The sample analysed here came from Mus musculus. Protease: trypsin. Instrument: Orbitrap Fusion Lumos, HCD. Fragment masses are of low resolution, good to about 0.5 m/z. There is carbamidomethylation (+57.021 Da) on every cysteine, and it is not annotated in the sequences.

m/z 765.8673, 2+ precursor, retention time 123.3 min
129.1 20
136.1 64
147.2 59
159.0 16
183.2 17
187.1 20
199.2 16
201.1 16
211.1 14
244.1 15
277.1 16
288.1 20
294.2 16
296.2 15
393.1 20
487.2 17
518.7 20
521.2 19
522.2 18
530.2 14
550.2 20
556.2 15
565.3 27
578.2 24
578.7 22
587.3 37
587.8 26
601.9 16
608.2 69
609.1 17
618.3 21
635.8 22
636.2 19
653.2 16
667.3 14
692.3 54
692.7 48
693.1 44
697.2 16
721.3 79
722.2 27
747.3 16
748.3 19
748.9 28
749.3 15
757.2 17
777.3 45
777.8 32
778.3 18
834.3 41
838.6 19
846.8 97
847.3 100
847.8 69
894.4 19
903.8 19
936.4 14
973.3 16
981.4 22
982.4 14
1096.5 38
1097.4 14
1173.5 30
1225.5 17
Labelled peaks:
- b2, 159.0
- b3-H2O, 288.1
- y3, 393.1
- y4, 521.2
- b5, 550.2
- y5, 608.2
- y5 isotope, 609.1
- b6, 697.2
- y6, 721.3
- y6 isotope, 722.2
- y7, 834.3
- y8, 981.4
- y8 isotope, 982.4
- y9, 1096.5
- y9 isotope, 1097.4
- y10, 1225.5
Proposed peptide: ASFEDFIISQM[Oxidation]AR
Confidence: 99%
Modified residues: oxidation on M11; Chemical formula: C67H103N17O22S; Mass error: +1.1 ppm; Explained intensity: 25%; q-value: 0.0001; Source protein: Mitochondrial ribonuclease P catalytic subunit (Prorp, Q8JZY4); Protein positions: 135-147; Stretches of unproven order: A1-S2, M11-R13